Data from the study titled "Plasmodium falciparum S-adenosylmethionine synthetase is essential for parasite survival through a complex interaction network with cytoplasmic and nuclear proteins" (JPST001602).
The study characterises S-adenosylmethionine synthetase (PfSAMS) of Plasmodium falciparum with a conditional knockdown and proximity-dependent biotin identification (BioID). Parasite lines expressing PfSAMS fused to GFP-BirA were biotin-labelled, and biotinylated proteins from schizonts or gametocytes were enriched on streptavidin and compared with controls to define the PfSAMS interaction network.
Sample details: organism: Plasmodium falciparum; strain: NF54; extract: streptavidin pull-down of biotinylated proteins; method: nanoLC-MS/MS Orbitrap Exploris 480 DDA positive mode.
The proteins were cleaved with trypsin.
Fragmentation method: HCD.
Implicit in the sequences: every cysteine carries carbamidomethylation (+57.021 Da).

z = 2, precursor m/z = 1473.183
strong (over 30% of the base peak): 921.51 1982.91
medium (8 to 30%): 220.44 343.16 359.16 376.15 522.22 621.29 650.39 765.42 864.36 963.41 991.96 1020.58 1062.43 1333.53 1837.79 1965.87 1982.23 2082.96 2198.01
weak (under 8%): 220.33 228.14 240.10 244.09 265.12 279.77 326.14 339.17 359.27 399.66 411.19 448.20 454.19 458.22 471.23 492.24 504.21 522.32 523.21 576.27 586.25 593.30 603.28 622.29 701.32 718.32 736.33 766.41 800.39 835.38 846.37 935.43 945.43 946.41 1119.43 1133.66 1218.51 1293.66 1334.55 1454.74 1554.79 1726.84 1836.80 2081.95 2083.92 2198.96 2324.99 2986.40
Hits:
1. YTEQVQDVPCGNTCCLVGVDQYIVK - confident
PTMs: only the fixed ones | Calculated mass: 2944.3405 Da | Cleavages seen: 14 of 24 | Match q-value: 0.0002 | Stretches of unproven order: Y1-T2, E3-Q4, Q6-D7, P9-N12, T13-C14, G18-V19, I23-K25
Assigned peaks: internal QV 228.14, internal QD 244.09, b2+ 265.12, internal VQD 343.16, internal TEQ 359.16, y3+ 359.27, b3-H2O+ 376.15, b4-H2O+ 504.21, b4+ 522.22, y4+ 522.32, a5+ 593.30, b5-H2O+ 603.28, b5+ 621.29, y5+ 650.39, y6+ 765.42, b7-H2O+ 846.37, b7+ 864.36, y8+ 921.51, b8-H2O+ 945.43, b8-NH3+ 946.41, y17++ 991.96, y9+ 1020.58, y10+ 1133.66, y11+ 1293.66, y13+ 1554.79, y17-NH3+ 1965.87, y17+ 1982.91, y18+ 2081.95, y18+ M+1 2082.96